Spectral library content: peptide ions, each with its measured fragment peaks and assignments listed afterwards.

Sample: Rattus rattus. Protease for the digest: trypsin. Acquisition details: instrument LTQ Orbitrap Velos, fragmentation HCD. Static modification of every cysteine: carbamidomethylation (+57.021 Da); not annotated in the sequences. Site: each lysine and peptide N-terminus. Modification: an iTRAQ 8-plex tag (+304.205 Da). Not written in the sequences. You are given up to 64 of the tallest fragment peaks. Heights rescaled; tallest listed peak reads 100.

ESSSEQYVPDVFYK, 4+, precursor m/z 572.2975
101.071 3 imm Q
102.055 7 imm E
105.828 3
136.076 100 imm Y
143.102 3
145.108 3
185.092 6 int PD-CO
199.072 6 int SE-H2O
201.184 8
203.184 4
213.087 58 int PD
217.082 4 int SE
219.195 11
221.195 6
223.201 3
235.144 7
240.098 4
266.150 3
283.145 8
284.161 12
292.130 5 int QY
305.210 5 tag ion
307.693 16 y_2++
312.156 45 int VPD
330.167 6
381.227 3 y_3++
391.198 6 int QYV
394.688 4
403.694 6
412.699 5
421.210 3
431.229 8
434.253 21 b_1+
445.120 5
450.315 3
451.316 76 y_1+
459.224 9 int PDVF
476.729 5
503.275 3 b_2-H2O+
521.285 8 b_2+
536.801 21 y_6++
549.256 3
557.620 4
558.259 14
586.335 4 y_7++
590.307 8 b_3-H2O+
607.796 3
608.316 13 b_3+
613.375 3
614.379 71 y_2+
677.339 14 b_4-H2O+
695.351 12 b_4+
761.448 22 y_3+
763.368 3
806.383 4 b_5-H2O+
824.392 17 b_5+
838.967 3
860.517 6 y_4+
934.443 4 b_6-H2O+
952.450 44 b_6+
975.543 4 y_5+
1072.595 12 y_6+
1115.513 22 b_7+
1214.583 21 b_8+
Confidence in the match: confident, 99%

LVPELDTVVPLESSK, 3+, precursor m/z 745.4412
107.173 3
136.076 4
141.094 5
143.101 4
145.102 4
147.109 4
149.117 2
183.149 27 int PL-CO
199.072 3 int DT-H2O
199.108 2 int PE-CO
201.184 9
203.184 5
205.191 3
211.144 16 int PL
217.082 3 int DT
219.194 9
221.194 6
223.201 2
227.103 7 int PE
243.134 2 int EL
305.209 6 tag ion
312.155 7 int LDT-H2O
319.190 9
330.166 3 int LDT
340.187 16 int PEL
390.299 3 a_1+
418.294 41 b_1+
427.217 3 int PLES
428.776 3
429.088 7
445.120 35
451.315 21 y_1+
455.213 16 int PELD
482.783 15 y_6++
489.367 7 a_2+
516.364 3
517.362 100 b_2+
527.807 3
536.812 9
538.250 16
538.347 12 y_2+
556.261 4 int PELDT
564.399 4
625.379 25 y_3+
637.319 3
655.331 2 int PELDTV
660.355 2
736.410 6 y_4-H2O+
743.458 24 b_4+
750.423 3
754.422 25 y_4+
833.427 2
856.541 8 b_5+
867.506 9 y_5+
946.537 3
964.558 49 y_6+
971.568 13 b_6+
1028.596 3
1054.605 23 b_7-H2O+
1063.627 4 y_7+
1072.615 13 b_7+
1153.670 3 b_8-H2O+
1171.685 7 b_8+
1270.749 3 b_9+
Confidence in the match: confident, 99%

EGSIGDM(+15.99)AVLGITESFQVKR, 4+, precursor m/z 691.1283
110.071 46
136.076 29
141.094 20
143.102 28
143.118 30
145.108 27
147.109 25
161.111 13
166.054 17
175.119 60 y_1+
201.184 94
203.183 59
205.191 19
219.195 71
221.195 38
223.200 17
263.069 18
305.208 28 tag ion
320.092 42 int GDM(+15.99)
369.257 15
376.246 18
404.279 28
404.771 14
418.294 28
434.251 48 b_1+
445.119 25
451.314 20
461.318 16
495.265 15
496.737 13
505.743 37
509.257 19
534.825 29 y_6++
542.855 13
550.314 16 a_3+
560.296 26 b_3-H2O+
578.305 62 b_3+
599.361 14 y_7++
607.364 18
618.385 15
649.873 51 y_8++
673.383 21 b_4-H2O+
706.921 18
734.924 100 y_10++
748.405 16 b_5+
760.445 15
791.470 41 y_11++
791.970 60 y_11++ isotope
832.472 25 y_12-NH3++
863.439 86 b_6+
884.522 23
885.036 13
894.496 32
977.510 24
995.552 15
1010.471 32 b_7+
1017.509 18 b_8-CH4SO+
1068.653 16 y_6+
1076.579 36
1077.567 26
1081.501 45 b_8+
1082.520 30 b_8+ isotope
1164.637 22 y_19++
1278.728 15
Confidence in the match: confident, 99%

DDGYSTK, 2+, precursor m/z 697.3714
129.102 6
130.086 8
136.076 27 imm Y
139.087 10
141.094 17
143.101 17
145.106 15
147.109 14
149.117 8
157.097 7
158.118 16
159.104 12
161.111 11
163.111 12
165.118 5
175.119 3
186.076 8
187.126 5
188.111 7
188.128 6
188.153 5
190.152 5
201.184 100
203.184 58
205.190 39
215.121 3
219.195 28
221.194 17
223.201 10
233.132 5
248.161 4
251.143 7
288.083 4
290.114 4
305.209 7 tag ion
316.170 4
322.236 11
334.180 4
335.193 4
374.103 5
385.191 5
403.201 4
420.236 84 b_1+
429.089 5
437.263 7
444.241 4
444.580 6
444.918 4
445.120 25
445.241 6
451.315 18 y_1+
517.253 6 b_2-H2O+
535.263 77 b_2+
552.362 7 y_2+
592.285 37 b_3+
639.396 7 y_3+
709.342 7
727.353 32 a_4+
755.348 17 b_4+
814.384 6 a_5+
824.369 9 b_5-H2O+
842.381 6 b_5+
859.483 4 y_5+
1089.535 6
Confidence in the match: confident, 99%

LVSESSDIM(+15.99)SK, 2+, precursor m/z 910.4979
101.088 4
102.055 4 imm E
103.088 5
129.102 8
130.086 5
139.087 14
141.094 31
143.101 31
145.103 24
147.109 21
149.117 10
157.061 4
157.097 7
159.104 15
161.111 17
163.111 12
165.118 6
170.100 6
171.076 5
185.165 4
187.126 6
188.110 9
188.153 5
189.087 8
199.072 8
201.125 5
201.184 76
203.184 43
205.191 18
215.122 5
217.082 18
219.195 16
221.194 10
223.201 4
229.118 4
231.127 4
233.132 9
271.184 4
272.089 9 int SSD-H2O
286.103 8 int SES-H2O
290.098 8 int SSD
298.140 7
299.179 4
302.154 8
304.114 4 int SES
304.226 25
305.209 20 tag ion
317.180 4
320.164 7
355.126 4
358.215 4
383.121 4
390.299 24 a_1+
417.288 4
418.294 100 b_1+
445.120 16
451.314 10 y_1+
470.153 4
488.162 5
489.366 8 a_2+
517.362 18 b_2+
538.346 6 y_2+
586.382 7 b_3-H2O+
604.393 5 b_3+
Confidence in the match: confident, 99%

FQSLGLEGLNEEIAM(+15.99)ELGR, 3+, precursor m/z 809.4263
102.055 10 imm E
141.094 6
143.101 5
143.118 25 int LG-CO
171.113 13 int LG
175.119 16 y_1+
187.071 5 int EG
201.184 10
203.184 6
216.098 7 int QS
219.194 9
226.082 11 int NE-H2O
228.134 5 int LN
232.140 43 y_2+
243.134 8 int LE
244.093 21 int NE
259.092 7 int EE
300.155 10 int GLE
305.210 8 tag ion
325.183 8
334.188 7
345.225 25 y_3+
348.122 6 int AM(+15.99)E
355.125 5 int NEE-H2O
357.177 6 int LNE
373.136 14 int NEE
381.724 6
414.198 6 int EGLN
419.241 16
424.285 7 a_1+
429.089 6
445.120 27
451.316 6
452.278 43 b_1+
474.267 24 y_4+
552.341 7 a_2+
557.305 19 y_5-CH4SO+
580.337 43 b_2+
621.301 18 y_5+
628.341 61 y_6-CH4SO+
639.377 6 a_3+
649.358 23 b_3-H2O+
667.370 41 b_3+
692.340 48 y_6+
741.425 40 y_7-CH4SO+
746.900 11
752.460 9 a_4+
762.443 18 b_4-H2O+
780.453 31 b_4+
805.423 25 y_7+
836.476 5
837.474 100 b_5+
852.457 5
870.467 31 y_8-CH4SO+
922.565 11 a_6+
934.466 16 y_8+
950.560 32 b_6+
999.511 17 y_9-CH4SO+
1063.508 8 y_9+
1079.606 21 b_7+
1096.529 6
1113.554 19 y_10-CH4SO+
1136.624 32 b_8+
1177.552 7 y_10+
Confidence in the match: fairly confident, 90%